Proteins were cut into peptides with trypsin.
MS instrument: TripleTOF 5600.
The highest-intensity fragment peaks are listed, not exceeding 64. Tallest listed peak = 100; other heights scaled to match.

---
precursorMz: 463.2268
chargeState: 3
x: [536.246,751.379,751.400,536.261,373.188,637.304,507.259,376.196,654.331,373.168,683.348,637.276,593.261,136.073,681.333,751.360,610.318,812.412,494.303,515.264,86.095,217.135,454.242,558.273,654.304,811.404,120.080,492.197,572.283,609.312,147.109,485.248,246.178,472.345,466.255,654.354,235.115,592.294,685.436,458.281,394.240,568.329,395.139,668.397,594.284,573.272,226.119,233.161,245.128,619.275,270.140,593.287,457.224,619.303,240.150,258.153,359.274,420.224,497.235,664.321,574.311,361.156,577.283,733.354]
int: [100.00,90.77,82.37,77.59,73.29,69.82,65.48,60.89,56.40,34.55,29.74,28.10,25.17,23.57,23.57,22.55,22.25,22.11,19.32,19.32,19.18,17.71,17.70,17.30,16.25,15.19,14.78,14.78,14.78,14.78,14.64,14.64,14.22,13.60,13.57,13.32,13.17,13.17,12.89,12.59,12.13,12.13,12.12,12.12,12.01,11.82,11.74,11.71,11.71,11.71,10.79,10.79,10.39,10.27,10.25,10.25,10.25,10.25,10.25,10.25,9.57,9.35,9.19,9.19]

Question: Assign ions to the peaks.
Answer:
mz,ion
420.224,y3 +C(+57.02)LK
507.259,y4 +S
654.331,y5 +F
751.379,y6 +P
376.196,y6++
258.153,b2 +RT
373.188,b3 +D
536.246,b4 +Y
637.304,b5 +T
245.128,y4-H2O++
619.275,b5-H2O
457.224,parent-H2O+++
361.156,internal SC(+57.02)L
395.139,internal FSC(+57.02)
86.095,immonium L/I
120.080,immonium F

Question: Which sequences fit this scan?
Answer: RTDYTPFSC(+57.02)LK (prob. 99%)

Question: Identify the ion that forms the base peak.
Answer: Peak at m/z 536.246, assigned b4: the first 4 residues (RTDY), charge 1+.

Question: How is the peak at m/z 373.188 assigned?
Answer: Peak m/z 373.188 -> b3: the first 3 residues (RTD), charge 1+.

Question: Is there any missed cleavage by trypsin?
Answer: Uncut after R1; total 1.

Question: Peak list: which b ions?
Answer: b2, b3, b4 and b5.